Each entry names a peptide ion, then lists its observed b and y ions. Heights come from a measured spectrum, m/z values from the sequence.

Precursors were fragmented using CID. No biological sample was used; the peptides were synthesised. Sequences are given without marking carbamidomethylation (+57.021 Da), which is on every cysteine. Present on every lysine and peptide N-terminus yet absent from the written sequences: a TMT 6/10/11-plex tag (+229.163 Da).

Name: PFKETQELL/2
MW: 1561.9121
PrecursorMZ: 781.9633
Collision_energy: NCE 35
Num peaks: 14
474.291 2 b2
480.800 10 b4^2
531.323 6 b5^2
595.353 26 b6^2
603.335 1 y5
659.874 100 b7^2
716.416 71 b8^2
831.549 2 b3
960.592 4 b4
1061.640 3 b5
1089.635 4 y7
1189.698 2 b6
1236.704 1 y8
1318.741 1 b7

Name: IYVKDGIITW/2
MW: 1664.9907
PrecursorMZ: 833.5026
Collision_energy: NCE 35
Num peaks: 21
306.145 2 y2
343.254 5 b1
506.318 5 b2
531.313 1 y7^2
532.313 3 y4
539.339 100 b5^2
567.850 7 b6^2
589.334 1 y5
605.386 5 b3
624.392 17 b7^2
662.379 1 y9^2
680.934 41 b8^2
704.361 3 y6
731.458 22 b9^2
962.644 6 b4
1061.619 6 y7
1077.671 10 b5
1160.688 3 y8
1247.776 2 b7
1323.751 7 y9
1360.860 2 b8

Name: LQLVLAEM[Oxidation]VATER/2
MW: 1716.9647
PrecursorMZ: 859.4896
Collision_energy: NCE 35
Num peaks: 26
304.162 3 y2
343.254 38 b1
405.209 9 y3
461.719 3 y8^2
471.313 54 b2
476.246 11 y4
518.261 2 y9^2
575.315 10 y5
584.397 62 b3
624.337 1 y11^2
683.465 100 b4
688.366 2 y12^2
722.350 25 y6
796.549 76 b5
867.586 29 b6
922.430 36 y8
996.629 56 b7
1035.514 58 y9
1134.582 42 y10
1143.665 14 b8
1242.733 13 b9
1247.666 26 y11
1313.770 16 b10
1375.725 39 y12
1414.818 4 b11
1543.860 10 b12

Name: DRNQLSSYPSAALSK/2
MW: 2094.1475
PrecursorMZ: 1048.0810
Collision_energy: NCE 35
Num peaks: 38
345.197 6 b1
376.276 22 y1
463.308 22 y2
501.298 5 b2
515.778 2 b7^2
576.392 15 y3
576.827 4 y9^2
615.341 5 b3
645.836 2 b9^2
647.429 16 y4
689.352 2 b10^2
718.466 8 y5
724.870 8 b11^2
743.400 7 b4
760.389 9 b12^2
797.936 1 y13^2
805.498 6 y6
816.931 8 b13^2
856.484 9 b5
860.447 6 b14^2
875.986 100 y14^2
902.551 75 y7
943.516 4 b6
1030.548 55 b7
1065.614 12 y8
1152.646 9 y9
1193.611 32 b8
1239.678 16 y10
1290.664 2 b9
1352.762 9 y11
1377.696 4 b10
1448.733 9 b11
1480.821 3 y12
1519.770 11 b12
1594.864 11 y13
1632.854 12 b13
1719.886 7 b14
1750.965 7 y14